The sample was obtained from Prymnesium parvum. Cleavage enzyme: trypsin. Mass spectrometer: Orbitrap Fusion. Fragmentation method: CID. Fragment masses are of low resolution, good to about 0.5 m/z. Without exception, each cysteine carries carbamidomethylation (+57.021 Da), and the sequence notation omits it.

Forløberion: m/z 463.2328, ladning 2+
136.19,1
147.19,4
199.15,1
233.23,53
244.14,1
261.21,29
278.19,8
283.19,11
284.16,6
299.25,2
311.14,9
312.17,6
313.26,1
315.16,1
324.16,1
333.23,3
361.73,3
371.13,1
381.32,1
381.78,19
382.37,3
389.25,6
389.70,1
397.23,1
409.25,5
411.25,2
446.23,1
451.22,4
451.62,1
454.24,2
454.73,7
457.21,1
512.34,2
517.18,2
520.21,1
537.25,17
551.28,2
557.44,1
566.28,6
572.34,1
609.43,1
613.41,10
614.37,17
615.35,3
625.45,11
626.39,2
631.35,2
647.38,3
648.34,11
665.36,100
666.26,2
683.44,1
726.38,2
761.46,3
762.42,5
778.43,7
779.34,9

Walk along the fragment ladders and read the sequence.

The precursor, m/z 463.2328 with charge state 2+, has neutral mass 924.451 Da.

For the y series, read from the C-terminus and start from water plus a proton (19.018):
y1 147.19: +128.17 = K/Q
y2 278.19: +131.00 = M
y3 409.25: +131.06 = M
y4 537.25: +128.00 = K/Q
y5 665.36: +128.11 = K/Q
y6 778.43: +113.07 = L/I
MH+ minus the last y ion: 147.03 = F

b ladder, starting at 1.007 for a proton, read from the N-terminus:
b2 261.21: +260.20 = a gap consistent with E + M, or F + L/I, or L/I + M(+15.99), or P + Y
b3 389.25: +128.04 = K/Q
b4 517.18: +127.93 = K/Q
b5 648.34: +131.16 = M
b6 779.34: +131.00 = M
Mass difference, last b ion to MH+ minus H2O: 128.11 = K/Q

Calculated mass 924.456 Da; matched peptide FLQQMMK. The masses do not tell L from I or K from Q, so that choice is not read from the ladders.

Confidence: 0.99
Marked peaks: 147.19 -> y1, 233.23 -> a2, 261.21 -> b2, 278.19 -> y2, 333.23 -> y5²⁺, 389.25 -> b3, 409.25 -> y3, 454.24 -> precursor-H2O²⁺, 517.18 -> b4, 537.25 -> y4, 647.38 -> y5-H2O, 648.34 -> b5, 665.36 -> y5, 666.26 -> y5 M+1, 762.42 -> b6-NH3, 778.43 -> y6, 779.34 -> b6